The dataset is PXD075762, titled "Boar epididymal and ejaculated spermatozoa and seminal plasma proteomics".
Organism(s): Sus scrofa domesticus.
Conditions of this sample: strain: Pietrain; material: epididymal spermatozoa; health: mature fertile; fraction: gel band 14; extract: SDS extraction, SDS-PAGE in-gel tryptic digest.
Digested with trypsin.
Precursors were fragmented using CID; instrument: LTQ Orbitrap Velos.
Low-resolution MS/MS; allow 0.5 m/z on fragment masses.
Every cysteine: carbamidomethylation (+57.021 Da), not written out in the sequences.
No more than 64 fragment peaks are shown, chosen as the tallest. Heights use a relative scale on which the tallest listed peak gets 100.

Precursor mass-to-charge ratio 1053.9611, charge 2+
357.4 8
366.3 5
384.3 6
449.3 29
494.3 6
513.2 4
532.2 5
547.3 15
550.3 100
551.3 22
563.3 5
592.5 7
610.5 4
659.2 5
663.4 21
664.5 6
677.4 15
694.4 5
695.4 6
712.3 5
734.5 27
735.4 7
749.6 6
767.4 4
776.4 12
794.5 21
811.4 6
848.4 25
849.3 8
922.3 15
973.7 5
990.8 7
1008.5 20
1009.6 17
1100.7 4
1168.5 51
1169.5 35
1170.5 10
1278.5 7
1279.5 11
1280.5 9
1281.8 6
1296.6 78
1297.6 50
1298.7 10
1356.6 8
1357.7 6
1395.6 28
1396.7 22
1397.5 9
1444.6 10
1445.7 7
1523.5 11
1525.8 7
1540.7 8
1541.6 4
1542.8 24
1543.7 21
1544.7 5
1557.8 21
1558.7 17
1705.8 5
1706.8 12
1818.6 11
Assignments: b4-H2O at 384.3, y3 at 449.3, b5-H2O at 547.3, y4 at 550.3, y4 isotope at 551.3, y5 at 663.4, y5 isotope at 664.5, b6-H2O at 694.4, b6-NH3 at 695.4, y6 at 734.5, y6 isotope at 735.4, b7-NH3 at 794.5, b7 at 811.4, y7 at 848.4, y7 isotope at 849.3, y8 at 1008.5, y9 at 1168.5, y9 isotope at 1169.5, y10-H2O at 1278.5, y10-NH3 at 1279.5, y10-NH3 isotope at 1280.5, y10 at 1296.6, y10 isotope at 1297.6, b11-NH3 at 1356.6, b11-NH3 isotope at 1357.7, y11 at 1395.6, y11 isotope at 1396.7, b12 at 1444.6, b12 isotope at 1445.7, y12-NH3 at 1525.8, b13-NH3 at 1540.7, b13-NH3 isotope at 1541.6, y12 at 1542.8, y12 isotope at 1543.7, b13 at 1557.8, b13 isotope at 1558.7, y13 at 1705.8
Assignment: SNSLYFVQCCNAITCNR (confident)
Mods: only the fixed ones; Elemental formula: C86H135N27O29S3; Calculated mass: 2105.9081 Da; Matched intensity: 78%; Cleavages seen: 11 of 16; Order not fixed by the main ion series: S1-L4, C15-R17